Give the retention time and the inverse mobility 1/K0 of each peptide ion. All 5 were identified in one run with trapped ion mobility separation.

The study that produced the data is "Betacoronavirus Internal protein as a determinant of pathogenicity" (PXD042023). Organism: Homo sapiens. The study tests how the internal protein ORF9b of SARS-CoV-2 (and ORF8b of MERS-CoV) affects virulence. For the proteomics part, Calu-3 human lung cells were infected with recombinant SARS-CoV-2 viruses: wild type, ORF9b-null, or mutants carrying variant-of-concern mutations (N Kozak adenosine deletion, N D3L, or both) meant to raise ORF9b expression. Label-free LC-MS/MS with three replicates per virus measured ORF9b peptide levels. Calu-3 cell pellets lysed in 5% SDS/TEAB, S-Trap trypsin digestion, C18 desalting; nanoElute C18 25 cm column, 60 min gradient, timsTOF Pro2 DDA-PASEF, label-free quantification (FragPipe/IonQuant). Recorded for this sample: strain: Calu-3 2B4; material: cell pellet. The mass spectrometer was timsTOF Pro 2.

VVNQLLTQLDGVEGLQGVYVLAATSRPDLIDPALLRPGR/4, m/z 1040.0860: 54.8 min, 1/K0 1.198
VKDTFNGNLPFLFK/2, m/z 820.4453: 43.6 min, 1/K0 1.093
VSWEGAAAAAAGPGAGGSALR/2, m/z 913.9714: 43.8 min, 1/K0 1.188
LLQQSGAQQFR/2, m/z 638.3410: 21.0 min, 1/K0 0.924
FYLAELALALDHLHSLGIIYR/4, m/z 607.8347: 54.9 min, 1/K0 0.872